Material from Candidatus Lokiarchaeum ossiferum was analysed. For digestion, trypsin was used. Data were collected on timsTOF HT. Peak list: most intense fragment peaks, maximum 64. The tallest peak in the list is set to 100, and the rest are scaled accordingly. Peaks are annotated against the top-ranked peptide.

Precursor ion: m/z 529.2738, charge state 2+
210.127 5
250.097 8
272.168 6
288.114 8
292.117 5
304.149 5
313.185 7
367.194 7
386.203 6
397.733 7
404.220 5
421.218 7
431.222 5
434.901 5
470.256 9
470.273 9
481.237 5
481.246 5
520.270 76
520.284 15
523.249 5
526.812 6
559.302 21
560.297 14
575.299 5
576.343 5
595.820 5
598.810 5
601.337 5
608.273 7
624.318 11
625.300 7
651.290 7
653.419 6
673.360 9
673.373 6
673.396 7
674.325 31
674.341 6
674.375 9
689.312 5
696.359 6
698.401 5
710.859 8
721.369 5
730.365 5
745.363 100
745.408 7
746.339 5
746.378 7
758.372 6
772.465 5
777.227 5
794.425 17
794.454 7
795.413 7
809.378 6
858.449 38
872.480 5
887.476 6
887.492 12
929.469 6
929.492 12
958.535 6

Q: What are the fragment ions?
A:
| m/z | ion |
|---|---|
| 272.168 | y2 +PR |
| 559.302 | y4 +TW |
| 674.325 | y5 +D |
| 745.363 | y6 +A |
| 858.449 | y7 +I |
| 929.492 | y8 +A |
| 313.185 | b3 +QAI |
| 421.218 | y7-NH3(2+) |
| 367.194 | b4-NH3 |
| 481.237 | b5-H2O |
| 520.270 | prec-H2O(2+) |

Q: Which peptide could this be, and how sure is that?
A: QAIADTWPR
Probability correct: 0.99

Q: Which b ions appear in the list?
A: b3.

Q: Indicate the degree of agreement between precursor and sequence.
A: m/z calculated: 529.2749. Resulting error: -2.1 ppm.

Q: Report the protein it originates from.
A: GDP-L-fucose synthase (NEF87_000166, A0ABY6HKD3), residues 272 to 280.